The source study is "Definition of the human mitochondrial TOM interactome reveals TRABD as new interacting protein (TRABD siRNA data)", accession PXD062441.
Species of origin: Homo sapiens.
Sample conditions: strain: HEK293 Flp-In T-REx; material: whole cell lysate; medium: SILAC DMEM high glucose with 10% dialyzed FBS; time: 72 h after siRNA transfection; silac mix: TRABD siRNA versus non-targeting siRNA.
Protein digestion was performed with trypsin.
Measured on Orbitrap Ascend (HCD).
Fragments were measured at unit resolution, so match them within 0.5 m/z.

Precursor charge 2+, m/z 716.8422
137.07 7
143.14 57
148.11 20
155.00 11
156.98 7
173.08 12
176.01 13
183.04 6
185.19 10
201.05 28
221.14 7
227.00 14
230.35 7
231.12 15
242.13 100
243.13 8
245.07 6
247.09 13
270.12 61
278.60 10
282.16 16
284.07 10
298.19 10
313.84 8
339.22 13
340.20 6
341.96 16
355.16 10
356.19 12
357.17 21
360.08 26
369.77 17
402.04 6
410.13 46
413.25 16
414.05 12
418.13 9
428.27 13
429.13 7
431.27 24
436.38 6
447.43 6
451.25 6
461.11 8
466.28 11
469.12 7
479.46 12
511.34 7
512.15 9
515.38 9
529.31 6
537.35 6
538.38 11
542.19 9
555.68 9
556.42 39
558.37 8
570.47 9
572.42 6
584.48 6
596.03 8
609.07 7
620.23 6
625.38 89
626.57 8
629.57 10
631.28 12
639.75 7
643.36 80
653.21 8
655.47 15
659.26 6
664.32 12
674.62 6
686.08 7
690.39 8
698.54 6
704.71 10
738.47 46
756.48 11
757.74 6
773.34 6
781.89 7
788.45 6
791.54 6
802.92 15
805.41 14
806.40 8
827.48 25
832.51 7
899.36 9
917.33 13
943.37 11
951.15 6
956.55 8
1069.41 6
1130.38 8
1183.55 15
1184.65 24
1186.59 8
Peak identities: 148.11 (y1), 247.09 (y2), 270.12 (b2), 357.17 (b3), 428.27 (b4), 556.42 (b5), 643.36 (b6), 756.48 (b7), 827.48 (b8), 956.55 (b9), 1186.59 (b11), 659.26 (y6-H2O), 339.22 (b3-H2O), 410.13 (b4-H2O), 538.38 (b5-H2O), 625.38 (b6-H2O), 738.47 (b7-H2O), 143.14 (a1), 242.13 (a2), 626.57 (b6-H2O+i)
Peptide: [Carbamidomethyl]-IVSAQSLAEDDVE
P(correct): 75%
Precursor neutral mass: 1431.670 Da